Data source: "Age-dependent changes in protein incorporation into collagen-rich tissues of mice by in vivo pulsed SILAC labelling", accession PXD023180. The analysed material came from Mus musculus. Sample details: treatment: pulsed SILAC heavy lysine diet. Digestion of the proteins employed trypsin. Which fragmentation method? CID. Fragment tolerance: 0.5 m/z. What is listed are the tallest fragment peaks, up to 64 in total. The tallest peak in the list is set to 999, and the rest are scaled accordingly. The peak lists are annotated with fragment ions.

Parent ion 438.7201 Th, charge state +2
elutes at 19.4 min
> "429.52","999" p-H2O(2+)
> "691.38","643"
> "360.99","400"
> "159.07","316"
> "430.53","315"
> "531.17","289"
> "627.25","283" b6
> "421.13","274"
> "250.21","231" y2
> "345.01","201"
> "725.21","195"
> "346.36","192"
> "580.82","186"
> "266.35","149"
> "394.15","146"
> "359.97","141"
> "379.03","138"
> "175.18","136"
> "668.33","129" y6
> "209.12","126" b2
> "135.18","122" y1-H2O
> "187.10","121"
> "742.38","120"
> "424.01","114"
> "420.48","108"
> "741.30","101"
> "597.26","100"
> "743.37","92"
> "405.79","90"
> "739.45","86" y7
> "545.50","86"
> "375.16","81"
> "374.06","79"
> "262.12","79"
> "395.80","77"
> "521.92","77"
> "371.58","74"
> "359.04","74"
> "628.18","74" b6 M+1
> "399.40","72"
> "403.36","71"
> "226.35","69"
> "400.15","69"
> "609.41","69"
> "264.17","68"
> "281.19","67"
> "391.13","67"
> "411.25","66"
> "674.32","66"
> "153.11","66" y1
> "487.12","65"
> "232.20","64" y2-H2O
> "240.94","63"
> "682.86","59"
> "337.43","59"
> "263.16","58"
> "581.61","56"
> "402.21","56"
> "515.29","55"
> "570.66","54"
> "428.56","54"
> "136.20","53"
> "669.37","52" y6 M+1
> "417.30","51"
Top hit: HASMAEPK[Label:13C(6)]
Assignment confidence: near certain, 99%
Formula: C30[13C]6H59N11O12S
Monoisotopic mass: 875.4267 Da
Mass error: -1.2 ppm
Taxon: Mus musculus
Precursor neutral mass: 875.426 Da